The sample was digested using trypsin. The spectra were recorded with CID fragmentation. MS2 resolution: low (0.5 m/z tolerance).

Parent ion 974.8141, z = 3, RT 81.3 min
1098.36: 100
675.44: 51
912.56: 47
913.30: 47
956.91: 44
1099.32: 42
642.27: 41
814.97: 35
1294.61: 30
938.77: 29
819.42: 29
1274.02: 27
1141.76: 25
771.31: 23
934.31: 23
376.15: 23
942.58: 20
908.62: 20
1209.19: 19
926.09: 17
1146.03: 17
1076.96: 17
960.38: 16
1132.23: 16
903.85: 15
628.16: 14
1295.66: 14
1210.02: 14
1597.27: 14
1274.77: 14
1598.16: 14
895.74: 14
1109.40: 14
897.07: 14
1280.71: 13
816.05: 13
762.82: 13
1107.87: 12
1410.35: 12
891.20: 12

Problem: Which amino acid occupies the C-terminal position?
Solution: Lysine, K.

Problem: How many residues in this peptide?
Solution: It contains 23 residues.

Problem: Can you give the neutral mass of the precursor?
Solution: 2921.420 Da. Working: subtract the proton mass 1.00728 from the m/z, then multiply by 3.

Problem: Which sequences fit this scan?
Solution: [TMT6plex]-DTPVEAQQPVSSEAM[Oxidation]C[Carbamidomethyl]QGSGLEK[TMT6plex] (firm, 99%)

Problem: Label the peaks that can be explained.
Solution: y1 = 376.15, y4 = 675.44, y6 = 819.42, y13^2 = 814.97, y15^2 = 912.56, y18^2 = 1076.96, b4 = 642.27, b8 = 1098.36, b10 = 1294.61, b15^2 = 908.62, b22^2 = 1274.02, y15-H2O^2 = 903.85, y22-H2O^2 = 1280.71, y12-NH3^2 or y12-H2O^2 = 762.82, b5 or y12^2 = 771.31, b8 iso1 = 1099.32, b10 iso1 = 1295.66

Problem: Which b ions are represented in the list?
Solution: b4, b8, b10, b15 and b22.

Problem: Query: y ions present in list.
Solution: y1, y4, y6, y13, y15 and y18.